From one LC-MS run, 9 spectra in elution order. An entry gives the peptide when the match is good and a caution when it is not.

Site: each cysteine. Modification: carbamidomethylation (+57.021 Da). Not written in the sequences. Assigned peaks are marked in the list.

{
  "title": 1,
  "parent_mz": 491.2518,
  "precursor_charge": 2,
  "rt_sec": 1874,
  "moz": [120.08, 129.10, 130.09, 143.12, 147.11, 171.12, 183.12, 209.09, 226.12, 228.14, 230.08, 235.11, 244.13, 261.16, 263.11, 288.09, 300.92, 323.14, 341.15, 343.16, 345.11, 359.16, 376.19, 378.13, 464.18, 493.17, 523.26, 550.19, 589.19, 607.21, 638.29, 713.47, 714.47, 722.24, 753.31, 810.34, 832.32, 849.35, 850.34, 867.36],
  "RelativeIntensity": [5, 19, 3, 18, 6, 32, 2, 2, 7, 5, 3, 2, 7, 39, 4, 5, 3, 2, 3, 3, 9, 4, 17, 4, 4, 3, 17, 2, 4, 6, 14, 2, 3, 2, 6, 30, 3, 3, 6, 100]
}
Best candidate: not identified

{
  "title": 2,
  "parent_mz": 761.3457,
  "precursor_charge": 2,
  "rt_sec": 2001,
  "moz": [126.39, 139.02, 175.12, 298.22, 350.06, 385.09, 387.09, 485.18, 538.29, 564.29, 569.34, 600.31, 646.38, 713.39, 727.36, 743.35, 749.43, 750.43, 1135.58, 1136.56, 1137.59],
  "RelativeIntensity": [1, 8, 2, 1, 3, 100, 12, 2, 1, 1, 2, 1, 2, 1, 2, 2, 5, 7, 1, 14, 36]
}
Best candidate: unidentified

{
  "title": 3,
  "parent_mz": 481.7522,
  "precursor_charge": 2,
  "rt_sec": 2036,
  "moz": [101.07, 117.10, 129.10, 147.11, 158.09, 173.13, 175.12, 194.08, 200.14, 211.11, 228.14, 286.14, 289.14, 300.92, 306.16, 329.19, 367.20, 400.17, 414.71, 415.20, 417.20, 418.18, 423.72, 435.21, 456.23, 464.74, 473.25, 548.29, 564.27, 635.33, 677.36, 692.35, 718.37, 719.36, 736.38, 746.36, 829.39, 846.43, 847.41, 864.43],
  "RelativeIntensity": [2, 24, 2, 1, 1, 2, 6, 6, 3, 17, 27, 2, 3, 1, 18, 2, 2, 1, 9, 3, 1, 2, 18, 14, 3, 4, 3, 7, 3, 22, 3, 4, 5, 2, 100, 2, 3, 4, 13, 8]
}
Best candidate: none found

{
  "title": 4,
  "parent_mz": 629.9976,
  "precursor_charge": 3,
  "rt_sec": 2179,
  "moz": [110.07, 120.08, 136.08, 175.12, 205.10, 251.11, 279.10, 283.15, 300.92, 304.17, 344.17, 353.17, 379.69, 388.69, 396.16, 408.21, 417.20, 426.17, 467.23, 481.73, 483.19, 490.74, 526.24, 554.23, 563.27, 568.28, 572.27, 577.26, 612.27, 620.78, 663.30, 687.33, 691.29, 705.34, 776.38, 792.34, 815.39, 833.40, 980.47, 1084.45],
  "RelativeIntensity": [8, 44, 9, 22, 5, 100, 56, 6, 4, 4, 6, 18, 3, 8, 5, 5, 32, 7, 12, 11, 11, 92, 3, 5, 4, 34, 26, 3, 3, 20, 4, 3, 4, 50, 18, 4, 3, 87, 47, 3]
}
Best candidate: not identified

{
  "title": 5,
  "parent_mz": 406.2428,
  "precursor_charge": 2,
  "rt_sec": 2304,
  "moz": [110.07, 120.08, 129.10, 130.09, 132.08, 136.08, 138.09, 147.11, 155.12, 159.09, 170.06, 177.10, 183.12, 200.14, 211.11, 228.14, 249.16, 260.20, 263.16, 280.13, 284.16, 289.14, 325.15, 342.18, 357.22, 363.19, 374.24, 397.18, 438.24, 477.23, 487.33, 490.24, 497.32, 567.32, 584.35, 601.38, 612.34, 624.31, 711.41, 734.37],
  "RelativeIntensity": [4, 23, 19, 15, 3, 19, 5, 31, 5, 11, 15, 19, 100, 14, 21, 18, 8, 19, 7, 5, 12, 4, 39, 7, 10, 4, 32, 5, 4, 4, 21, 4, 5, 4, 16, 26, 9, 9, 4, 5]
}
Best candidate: no reliable match

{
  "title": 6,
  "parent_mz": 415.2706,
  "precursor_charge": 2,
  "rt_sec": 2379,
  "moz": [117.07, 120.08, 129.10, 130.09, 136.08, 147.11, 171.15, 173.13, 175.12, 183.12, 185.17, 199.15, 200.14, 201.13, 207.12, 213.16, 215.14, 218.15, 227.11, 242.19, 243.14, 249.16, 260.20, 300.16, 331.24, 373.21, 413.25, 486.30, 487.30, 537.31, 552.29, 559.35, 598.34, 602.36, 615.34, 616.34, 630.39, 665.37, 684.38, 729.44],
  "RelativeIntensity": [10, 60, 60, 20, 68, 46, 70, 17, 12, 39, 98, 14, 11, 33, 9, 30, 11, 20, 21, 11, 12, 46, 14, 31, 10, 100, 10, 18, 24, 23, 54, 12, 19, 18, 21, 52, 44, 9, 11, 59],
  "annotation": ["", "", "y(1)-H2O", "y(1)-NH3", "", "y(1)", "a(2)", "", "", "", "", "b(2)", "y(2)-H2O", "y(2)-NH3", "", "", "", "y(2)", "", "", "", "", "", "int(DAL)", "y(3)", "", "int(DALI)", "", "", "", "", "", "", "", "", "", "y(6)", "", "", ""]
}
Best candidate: VVDALIAK at M+1 0.85

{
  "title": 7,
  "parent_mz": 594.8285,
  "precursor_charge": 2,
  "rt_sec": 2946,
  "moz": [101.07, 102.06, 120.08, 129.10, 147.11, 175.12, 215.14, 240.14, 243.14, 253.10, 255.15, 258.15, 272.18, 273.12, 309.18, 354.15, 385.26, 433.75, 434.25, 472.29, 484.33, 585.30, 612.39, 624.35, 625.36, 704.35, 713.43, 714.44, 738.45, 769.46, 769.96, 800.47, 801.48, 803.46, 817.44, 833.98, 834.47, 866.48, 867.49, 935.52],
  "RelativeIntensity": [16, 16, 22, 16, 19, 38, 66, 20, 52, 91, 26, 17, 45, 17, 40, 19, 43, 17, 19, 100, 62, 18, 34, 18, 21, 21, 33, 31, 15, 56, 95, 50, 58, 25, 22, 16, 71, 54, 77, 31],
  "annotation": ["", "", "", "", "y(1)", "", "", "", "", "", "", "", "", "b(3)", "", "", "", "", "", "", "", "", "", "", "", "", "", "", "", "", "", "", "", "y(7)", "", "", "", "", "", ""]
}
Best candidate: TGNLGWNLSVK 0.30

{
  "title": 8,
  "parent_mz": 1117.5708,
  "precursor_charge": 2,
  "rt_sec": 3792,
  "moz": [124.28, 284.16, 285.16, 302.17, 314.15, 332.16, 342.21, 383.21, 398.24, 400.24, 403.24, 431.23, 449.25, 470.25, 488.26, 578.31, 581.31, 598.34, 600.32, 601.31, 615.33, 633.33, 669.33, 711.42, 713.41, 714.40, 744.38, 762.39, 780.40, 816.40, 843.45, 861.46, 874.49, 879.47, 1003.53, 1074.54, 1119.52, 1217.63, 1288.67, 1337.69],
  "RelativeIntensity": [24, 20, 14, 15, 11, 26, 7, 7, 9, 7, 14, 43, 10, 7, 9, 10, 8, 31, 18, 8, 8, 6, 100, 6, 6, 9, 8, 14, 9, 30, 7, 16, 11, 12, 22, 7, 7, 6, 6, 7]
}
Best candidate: unknown

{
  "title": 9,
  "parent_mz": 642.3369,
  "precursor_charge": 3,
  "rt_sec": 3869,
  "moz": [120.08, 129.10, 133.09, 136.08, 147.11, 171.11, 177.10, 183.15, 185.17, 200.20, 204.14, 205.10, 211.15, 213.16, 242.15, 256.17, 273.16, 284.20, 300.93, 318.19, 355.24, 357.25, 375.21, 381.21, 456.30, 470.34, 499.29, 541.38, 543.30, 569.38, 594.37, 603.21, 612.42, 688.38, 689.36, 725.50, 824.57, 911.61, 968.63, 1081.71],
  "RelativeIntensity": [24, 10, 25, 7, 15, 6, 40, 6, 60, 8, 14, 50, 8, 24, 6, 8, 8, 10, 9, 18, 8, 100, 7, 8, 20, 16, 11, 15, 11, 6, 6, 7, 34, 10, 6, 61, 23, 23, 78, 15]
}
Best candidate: not identified

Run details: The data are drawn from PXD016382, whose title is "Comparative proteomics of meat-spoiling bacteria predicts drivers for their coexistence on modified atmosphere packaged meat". Sample details: material: bacterial cells; medium: meat simulation medium; time: exponential growth phase. For digestion, trypsin was used. Acquisition: HCD on Q Exactive HF-X.